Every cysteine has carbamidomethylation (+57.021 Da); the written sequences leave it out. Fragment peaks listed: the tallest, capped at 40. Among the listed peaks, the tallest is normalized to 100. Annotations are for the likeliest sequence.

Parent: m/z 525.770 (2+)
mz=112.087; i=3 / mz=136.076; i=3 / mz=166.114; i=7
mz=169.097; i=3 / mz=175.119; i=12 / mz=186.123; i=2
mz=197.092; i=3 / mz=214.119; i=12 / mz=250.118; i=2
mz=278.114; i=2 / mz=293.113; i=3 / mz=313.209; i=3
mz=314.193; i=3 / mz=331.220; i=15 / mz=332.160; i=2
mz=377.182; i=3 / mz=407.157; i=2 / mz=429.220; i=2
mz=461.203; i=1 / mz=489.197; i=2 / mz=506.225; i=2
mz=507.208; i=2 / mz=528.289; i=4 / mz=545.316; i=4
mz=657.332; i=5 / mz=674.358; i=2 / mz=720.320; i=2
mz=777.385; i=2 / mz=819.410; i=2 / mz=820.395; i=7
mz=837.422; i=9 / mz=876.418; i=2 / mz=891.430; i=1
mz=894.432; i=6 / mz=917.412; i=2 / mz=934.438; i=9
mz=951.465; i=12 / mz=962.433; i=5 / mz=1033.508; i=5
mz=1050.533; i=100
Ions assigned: prec 1050.533, y2 331.220, y7 951.465, y1 175.119, b2 214.119, y6 837.422, y7-NH3 934.438, y6-NH3 820.395, y5-NH3 657.332, y4-NH3 528.289, y4 545.316, y2-H2O 313.209, immonium Y 136.076, b3 377.182, y2-NH3 314.193, b2-NH3 197.092, YE internal 293.113, immonium R-NH3 112.087, b4 506.225, y3-NH3 429.220, NY-CO internal 250.118, b7 876.418, y5 674.358, b6 720.320, a2 186.123, y6-H2O 819.410, YEVD internal 507.208, b4-NH3 489.197, NYE internal 407.157, NY internal 278.114
Suggested sequence: VNYEVDRR, probability 99%
Modified residues: none | Formula: C44H71N15O15 | Calculated monoisotopic mass: 1049.5254 Da | Cleavages seen: 6 of 7 | From protein: Acetyl-CoA carboxylase 1 (ACACA, Q13085) | Protein's organism: Homo sapiens | Precursor neutral mass: 1049.525 Da | Stretches of unproven order: V5-D6

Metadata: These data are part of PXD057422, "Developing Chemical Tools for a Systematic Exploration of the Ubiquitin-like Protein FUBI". The sample analysed here came from Homo sapiens. The digestion used trypsin. Run on Orbitrap Exploris 480. Fragment m/z values are singly charged equivalents where a charge could be assigned, and as recorded otherwise.